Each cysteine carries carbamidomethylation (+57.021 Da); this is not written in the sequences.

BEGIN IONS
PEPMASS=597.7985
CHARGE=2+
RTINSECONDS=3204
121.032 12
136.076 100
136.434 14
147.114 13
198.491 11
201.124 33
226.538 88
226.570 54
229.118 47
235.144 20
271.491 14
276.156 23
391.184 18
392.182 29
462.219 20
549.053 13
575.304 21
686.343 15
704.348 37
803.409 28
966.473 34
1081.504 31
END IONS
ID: IDYVEIADEK (99%)
Formula: C53H83N11O20 | Monoisotopic mass: 1193.5816 Da | Share of listed intensity explained: 67% | Backbone bonds with an ion: 9 of 9 | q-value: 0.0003 | Neutral mass: 1193.582 Da | Order taken from the database: none
Peak assignments:
147.11 y(1)+
276.16 y(2)+
391.18 y(3)+
462.22 y(4)+
575.30 y(5)+
704.35 y(6)+
803.41 y(7)+
966.47 y(8)+
1081.50 y(9)+
229.12 b(2)+
392.18 b(3)+
686.34 y(6)-H2O+
201.12 a(2)+
136.08 Y immonium

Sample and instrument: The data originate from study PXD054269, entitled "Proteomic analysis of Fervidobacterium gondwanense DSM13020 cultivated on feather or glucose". Origin (species): Fervidobacterium gondwanense DSM 13020. Conditions of this sample: strain: DSM 13020; genome: CP126501. Digestion was done with trypsin. The mass spectrometer used for acquisition was Orbitrap Exploris 480.